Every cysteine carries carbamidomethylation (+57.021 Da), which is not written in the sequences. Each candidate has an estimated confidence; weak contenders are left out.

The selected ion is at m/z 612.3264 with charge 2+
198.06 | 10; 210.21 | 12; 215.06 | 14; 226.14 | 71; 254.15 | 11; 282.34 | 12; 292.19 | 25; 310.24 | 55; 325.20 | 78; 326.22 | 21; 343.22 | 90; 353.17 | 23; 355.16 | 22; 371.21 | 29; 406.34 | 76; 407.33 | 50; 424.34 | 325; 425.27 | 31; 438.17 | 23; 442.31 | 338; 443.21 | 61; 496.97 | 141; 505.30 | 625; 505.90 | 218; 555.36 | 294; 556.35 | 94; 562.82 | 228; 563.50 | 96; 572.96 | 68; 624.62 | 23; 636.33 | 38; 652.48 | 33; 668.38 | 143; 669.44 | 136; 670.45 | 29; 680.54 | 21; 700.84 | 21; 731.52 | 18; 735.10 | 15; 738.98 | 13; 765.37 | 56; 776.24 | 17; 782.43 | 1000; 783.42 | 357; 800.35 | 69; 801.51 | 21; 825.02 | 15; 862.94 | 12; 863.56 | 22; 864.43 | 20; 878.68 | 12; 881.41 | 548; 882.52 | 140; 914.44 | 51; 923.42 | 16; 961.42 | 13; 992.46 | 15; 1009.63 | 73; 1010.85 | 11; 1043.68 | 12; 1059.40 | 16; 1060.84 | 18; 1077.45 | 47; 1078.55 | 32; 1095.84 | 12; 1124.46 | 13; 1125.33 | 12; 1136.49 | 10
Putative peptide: VDKVNIMNYK (confidence 99%)
Molecular formula: C54H90N14O16S
Precursor mass error: +0.2 ppm
Matched intensity: 80%
Bonds covered: 9 of 9
From protein: Large ribosomal subunit protein uL23 (rplW, P42924)
Organism: Bacillus subtilis
Neutral mass: 1222.638 Da
Residues whose order the peaks leave open: none
What each peak is: y2 (310.24), y4 (555.36), y5 (668.38), y6 (782.43), y7 (881.41), y8 (1009.63), y8^2 (505.30), y9^2 (562.82), b3 (343.22), b4 (442.31), b5 (556.35), b6 (669.44), b7 (800.35), b8 (914.44), b9 (1077.45), y2-18 (292.19), y3-18 (406.34), y6-17 (765.37), y7-18 (863.56), b3-18 (325.20), b6-17 (652.48), y3 or b4-18 (424.34), b4 iso1 (443.21), b6 iso1 (670.45), y6 iso1 (783.42), b7 iso1 (801.51), y7 iso1 (882.52), b9 iso1 (1078.55)

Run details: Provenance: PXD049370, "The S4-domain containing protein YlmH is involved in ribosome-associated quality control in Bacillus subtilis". The analysed material came from Bacillus subtilis subsp. subtilis str. 168. The study looks for new ribosome rescue factors in Bacillus subtilis and identifies YlmH as a ribosome-associated quality control factor. Proteomics of anti-FLAG pull-downs (YlmH-FLAG, other tagged proteins and an untagged control) confirmed that YlmH co-purifies with 50S ribosomal subunit proteins. Recorded for this sample: strain: 168; material: cells; medium: LB; extract: anti-FLAG affinity pull-down, in-gel tryptic digest. Digest: trypsin. Instrument used: Q Exactive Plus. Fragment tolerance: 0.5 m/z.